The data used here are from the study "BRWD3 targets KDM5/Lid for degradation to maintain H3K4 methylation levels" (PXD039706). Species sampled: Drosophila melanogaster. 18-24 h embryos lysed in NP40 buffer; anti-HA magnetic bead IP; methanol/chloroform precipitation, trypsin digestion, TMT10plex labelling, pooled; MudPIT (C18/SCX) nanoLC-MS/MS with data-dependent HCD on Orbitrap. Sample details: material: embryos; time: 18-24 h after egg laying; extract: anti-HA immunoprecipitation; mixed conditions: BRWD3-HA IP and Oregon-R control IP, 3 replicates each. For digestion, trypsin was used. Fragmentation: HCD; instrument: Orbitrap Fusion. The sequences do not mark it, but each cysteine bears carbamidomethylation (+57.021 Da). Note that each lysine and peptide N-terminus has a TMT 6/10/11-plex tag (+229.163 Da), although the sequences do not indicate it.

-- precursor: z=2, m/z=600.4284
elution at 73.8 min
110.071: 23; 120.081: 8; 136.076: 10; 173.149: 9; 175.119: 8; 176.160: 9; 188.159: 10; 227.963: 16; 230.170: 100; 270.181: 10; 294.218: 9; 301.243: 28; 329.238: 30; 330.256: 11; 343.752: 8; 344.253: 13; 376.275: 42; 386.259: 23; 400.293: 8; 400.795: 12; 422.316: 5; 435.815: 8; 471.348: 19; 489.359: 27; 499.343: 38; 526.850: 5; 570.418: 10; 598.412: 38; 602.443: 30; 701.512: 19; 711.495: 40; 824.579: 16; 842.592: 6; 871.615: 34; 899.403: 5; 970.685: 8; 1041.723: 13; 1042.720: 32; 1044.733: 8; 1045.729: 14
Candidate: VGIVLIK
Posterior probability: 99%
Error: +0.3 ppm | Backbone bonds with an ion: 6 of 6 | Residues whose order the peaks leave open: none
Matched peaks: intact tag = 230.170; internal GIV = 270.181; a1+ = 301.243; b1+ = 329.238; y1+ = 376.275; b2+ = 386.259; a3+ = 471.348; y2+ = 489.359; b3+ = 499.343; a4+ = 570.418; b4+ = 598.412; y3+ = 602.443; y4+ = 701.512; b5+ = 711.495; b6+ = 824.579; y6+ = 871.615